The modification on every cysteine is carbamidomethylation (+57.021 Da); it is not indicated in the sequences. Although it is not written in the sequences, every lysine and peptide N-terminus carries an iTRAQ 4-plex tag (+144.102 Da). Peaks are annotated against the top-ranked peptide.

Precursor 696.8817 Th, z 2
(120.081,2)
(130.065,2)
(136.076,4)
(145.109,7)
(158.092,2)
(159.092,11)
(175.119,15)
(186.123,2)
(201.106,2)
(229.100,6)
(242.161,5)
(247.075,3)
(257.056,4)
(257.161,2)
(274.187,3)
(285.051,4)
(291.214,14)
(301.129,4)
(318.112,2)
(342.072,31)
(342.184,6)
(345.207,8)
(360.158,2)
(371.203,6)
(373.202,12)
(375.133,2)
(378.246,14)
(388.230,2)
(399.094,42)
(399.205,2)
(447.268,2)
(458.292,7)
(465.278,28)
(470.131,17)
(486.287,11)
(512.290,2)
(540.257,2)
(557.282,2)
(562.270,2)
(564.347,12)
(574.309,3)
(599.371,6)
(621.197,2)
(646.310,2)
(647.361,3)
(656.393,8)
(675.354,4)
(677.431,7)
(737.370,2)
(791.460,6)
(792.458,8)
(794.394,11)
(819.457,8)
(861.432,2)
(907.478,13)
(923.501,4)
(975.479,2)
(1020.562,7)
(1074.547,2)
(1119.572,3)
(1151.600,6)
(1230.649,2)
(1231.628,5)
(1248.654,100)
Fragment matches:
immonium Y	136.076
tag ion	145.109
y1-NH3	158.092
immonium W	159.092
y1	175.119
b1	242.161
y2-NH3	257.161
y2	274.187
a2	345.207
y3-NH3	371.203
b2	373.202
y3	388.230
a3	458.292
b3	486.287
y4-NH3	557.282
y4	574.309
b4	599.371
b5	656.393
y5	737.370
a6	791.460
y6	794.394
b6	819.457
y7	907.478
y8	1020.562
b8	1119.572
y9	1151.600
Proposed sequence: PMILGYWNVR
Confidence: confident
Competing matches: none
Modifications: only the fixed ones
Molecular formula: C63[13C]3H101N16[15N]O14S
Precursor error: -1.2 ppm
Matched intensity: 32%
Cleavages seen: 9 of 9
Observed mass: 1391.749 Da
Residues whose order the peaks leave open: none

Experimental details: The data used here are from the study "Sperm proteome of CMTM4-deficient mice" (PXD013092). The specimen is from Mus musculus. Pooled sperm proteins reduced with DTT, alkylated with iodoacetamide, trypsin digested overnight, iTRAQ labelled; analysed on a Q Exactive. Conditions of this sample: material: sperm; itraq mix: Cmtm4 knockout and wild type. Enzyme used for proteolysis: trypsin. Spectrometer: Q Exactive.